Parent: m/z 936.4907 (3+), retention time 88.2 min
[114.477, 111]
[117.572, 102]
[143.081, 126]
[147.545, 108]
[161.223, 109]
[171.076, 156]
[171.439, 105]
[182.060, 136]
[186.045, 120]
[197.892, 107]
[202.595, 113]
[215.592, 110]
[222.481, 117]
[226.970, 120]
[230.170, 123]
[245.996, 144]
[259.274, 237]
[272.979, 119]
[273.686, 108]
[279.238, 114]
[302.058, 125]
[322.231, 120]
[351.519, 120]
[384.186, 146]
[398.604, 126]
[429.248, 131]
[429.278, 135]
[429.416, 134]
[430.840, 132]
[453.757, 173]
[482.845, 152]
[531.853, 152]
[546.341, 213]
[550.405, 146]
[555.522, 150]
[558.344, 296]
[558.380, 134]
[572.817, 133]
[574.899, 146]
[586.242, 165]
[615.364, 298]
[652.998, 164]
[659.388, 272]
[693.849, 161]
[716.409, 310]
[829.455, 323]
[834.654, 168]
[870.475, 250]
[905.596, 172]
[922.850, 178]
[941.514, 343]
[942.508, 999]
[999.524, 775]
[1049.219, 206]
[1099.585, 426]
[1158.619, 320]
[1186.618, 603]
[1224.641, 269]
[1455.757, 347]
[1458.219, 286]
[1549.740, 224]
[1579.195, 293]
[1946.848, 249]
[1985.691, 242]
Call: [+229.1629]-SIQGPTGATGSP[+15.9949]GVQGPAGP[+15.9949]P[+15.9949]GP[+15.9949]P[+15.9949]GK[+229.1629] [70%]
Measured neutral mass: 2806.450 Da
Explained peaks:
y3+: 546.341
y4+: 659.388
y5+: 716.409
y6+: 829.455
y7+: 942.508
y8+: 999.524
y11+: 1224.641
b3+: 558.344
b4+: 615.364
b7+: 870.475
b8+: 941.514
b10+: 1099.585
b11+: 1186.618
b14+: 1455.757
a11+: 1158.619
internal P[+15.9949]G-CO: 143.081
internal P[+15.9949]G: 171.076
internal QGPT: 384.186
cleaved tag: 230.170

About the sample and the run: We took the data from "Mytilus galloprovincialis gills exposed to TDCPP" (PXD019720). Source species: Mytilus galloprovincialis. The sample: run type: fraction series; material: gills; mixed conditions: control, solvent control (acetone) and TDCPP 10 µg/L at 7 and 28 days; extract: high pH reversed-phase peptide fraction; fraction: fraction 5. Digestion: trypsin. These spectra were measured on LTQ Orbitrap Elite.